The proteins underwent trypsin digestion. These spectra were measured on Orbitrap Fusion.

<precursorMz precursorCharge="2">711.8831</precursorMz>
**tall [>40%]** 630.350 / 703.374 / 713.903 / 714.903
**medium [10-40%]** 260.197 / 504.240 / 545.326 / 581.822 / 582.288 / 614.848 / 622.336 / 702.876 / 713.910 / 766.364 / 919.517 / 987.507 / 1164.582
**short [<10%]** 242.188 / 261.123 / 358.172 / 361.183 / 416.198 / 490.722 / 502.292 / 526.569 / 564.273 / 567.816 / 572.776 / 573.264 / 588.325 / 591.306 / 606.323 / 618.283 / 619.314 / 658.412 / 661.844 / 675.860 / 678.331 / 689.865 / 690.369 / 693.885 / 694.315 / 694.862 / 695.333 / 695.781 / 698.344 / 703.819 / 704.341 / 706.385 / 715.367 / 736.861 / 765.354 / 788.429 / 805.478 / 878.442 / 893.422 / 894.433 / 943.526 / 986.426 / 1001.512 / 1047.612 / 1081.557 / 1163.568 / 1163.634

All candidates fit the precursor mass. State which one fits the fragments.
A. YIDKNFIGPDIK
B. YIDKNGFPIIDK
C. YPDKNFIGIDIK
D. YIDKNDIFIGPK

C, peptide YPDKNFIGIDIK.

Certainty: 99%
Peak annotations: 260.197 y2, 261.123 b2, 358.172 internal DKN, 504.240 b4, 545.326 y5, 581.822 y10++, 582.288 b10++, 618.283 b5, 630.350 y11++, 658.412 y6, 702.876 prec-H2O++, 703.374 prec-NH3++, 765.354 b6, 805.478 y7, 878.442 b7, 919.517 y8, 1047.612 y9, 1163.568 b10